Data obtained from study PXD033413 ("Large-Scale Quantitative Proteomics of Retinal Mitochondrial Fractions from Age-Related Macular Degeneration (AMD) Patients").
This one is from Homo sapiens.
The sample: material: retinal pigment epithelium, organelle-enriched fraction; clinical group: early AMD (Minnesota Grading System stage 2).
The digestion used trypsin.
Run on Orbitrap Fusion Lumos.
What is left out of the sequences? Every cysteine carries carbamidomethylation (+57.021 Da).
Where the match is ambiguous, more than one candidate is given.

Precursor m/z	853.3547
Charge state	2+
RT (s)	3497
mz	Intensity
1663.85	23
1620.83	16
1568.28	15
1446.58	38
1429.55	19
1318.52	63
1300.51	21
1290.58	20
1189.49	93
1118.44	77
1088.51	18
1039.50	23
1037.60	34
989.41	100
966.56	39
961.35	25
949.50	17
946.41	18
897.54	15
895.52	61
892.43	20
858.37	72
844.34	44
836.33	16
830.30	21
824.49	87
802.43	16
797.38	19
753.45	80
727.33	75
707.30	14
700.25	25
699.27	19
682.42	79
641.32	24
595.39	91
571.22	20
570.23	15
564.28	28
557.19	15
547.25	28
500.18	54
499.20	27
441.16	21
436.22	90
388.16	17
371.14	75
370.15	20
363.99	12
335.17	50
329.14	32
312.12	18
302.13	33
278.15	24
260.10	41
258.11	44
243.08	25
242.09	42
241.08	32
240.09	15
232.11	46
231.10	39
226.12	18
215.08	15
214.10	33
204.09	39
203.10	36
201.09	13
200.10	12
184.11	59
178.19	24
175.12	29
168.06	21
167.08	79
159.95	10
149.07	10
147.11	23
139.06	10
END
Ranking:
#1 QMQEAEMMYQTGMK [99%]
PTMs: none; Monoisotopic mass: 1704.6980 Da; Explained intensity: 52%; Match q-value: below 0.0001; Precursor neutral mass: 1704.695 Da
Annotation:
y1: 147.11
int. EA: 201.09
a2: 232.11
int. QE-18: 240.09
b2-18: 242.09
b2-17: 243.08
int. QE: 258.11
b2: 260.10
y2: 278.15
int. QEA: 329.14
y3: 335.17
b3-18: 370.15
b3-17: 371.14
b3: 388.16
y4: 436.22
b4-18: 499.20
b4-17: 500.18
y5-17: 547.25
y5: 564.28
b5-18: 570.23
b5-17: 571.22
b6-18: 699.27
b6-17: 700.25
y6: 727.33
b7-18: 830.30
prec-18^2+: 844.34
y7: 858.37
b8-18: 961.35
y8: 989.41
y9: 1118.44
y10: 1189.49
y11-18: 1300.51
y11: 1318.52
y12-17: 1429.55
y12: 1446.58